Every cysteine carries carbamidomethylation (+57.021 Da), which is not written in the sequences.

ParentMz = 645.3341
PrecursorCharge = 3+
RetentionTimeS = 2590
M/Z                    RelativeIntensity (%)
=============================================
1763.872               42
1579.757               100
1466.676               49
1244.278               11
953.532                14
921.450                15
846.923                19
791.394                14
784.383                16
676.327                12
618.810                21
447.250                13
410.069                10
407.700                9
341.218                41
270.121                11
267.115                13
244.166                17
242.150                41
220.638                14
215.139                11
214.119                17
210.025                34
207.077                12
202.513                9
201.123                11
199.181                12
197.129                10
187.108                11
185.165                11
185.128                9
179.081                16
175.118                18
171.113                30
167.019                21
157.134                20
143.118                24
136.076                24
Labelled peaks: {"175.118": "y1", "784.383": "y6", "921.450": "y7", "618.810": "y10++", "676.327": "y11++", "1466.676": "y12", "1579.757": "y13", "846.923": "y14++", "1763.872": "y15", "171.113": "b2", "242.150": "b3", "143.118": "a2", "157.134": "internal-LA-CO", "185.128": "internal-LA", "197.129": "internal-TL-H2O", "215.139": "internal-TL"}
Proposed peptides:
  GLALLDDTLTHWHTNAR (0.99)
Formula: C85H132N26O26; Calculated mass: 1932.9806 Da; Precursor error: -0.1 ppm; Share of listed intensity explained: 56%; Bonds covered: 9 of 16; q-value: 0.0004; Neutral mass: 1932.980 Da; Residues whose order the peaks leave open: G1-L2, T8-T10, W12-A16

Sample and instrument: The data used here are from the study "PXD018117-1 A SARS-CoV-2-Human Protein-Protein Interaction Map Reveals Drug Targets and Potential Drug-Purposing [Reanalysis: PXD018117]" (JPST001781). Digestion was done with trypsin. Which instrument? Q Exactive Plus.